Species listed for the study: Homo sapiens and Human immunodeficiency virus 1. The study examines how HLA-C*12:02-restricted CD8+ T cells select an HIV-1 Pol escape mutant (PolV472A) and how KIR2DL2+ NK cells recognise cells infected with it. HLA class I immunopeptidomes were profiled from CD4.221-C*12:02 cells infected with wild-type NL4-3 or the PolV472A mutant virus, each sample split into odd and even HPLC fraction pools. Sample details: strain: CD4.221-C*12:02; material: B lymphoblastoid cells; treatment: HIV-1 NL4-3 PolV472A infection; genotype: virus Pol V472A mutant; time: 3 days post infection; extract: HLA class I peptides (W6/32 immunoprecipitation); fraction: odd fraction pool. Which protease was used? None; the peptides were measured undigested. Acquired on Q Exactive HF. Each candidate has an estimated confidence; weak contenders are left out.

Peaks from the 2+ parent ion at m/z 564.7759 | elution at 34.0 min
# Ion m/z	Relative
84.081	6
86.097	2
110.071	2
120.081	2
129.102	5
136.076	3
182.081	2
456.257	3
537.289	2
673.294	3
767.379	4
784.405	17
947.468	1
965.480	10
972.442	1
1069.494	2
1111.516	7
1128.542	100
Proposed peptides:
1. RAIDRGDYY: near certain, 99%
Theoretical neutral mass: 1127.5360 Da | Precursor mass error: +1.1 ppm | Matched intensity: 79% | Protein match: Protein-L-isoaspartate O-methyltransferase domain-containing protein 1 (PCMTD1, Q96MG8) | Residues: 34-42 | Order not shown by the fragments: A2-D4, R5-D7
Peak labels:
m/z 86.10: Imm-L/I
m/z 136.08: Imm-Y
m/z 182.08: y1
m/z 456.26: b4
m/z 673.29: y5
m/z 767.38: b7-NH3
m/z 784.41: b7
m/z 947.47: b8
m/z 972.44: y8
m/z 1128.54: parent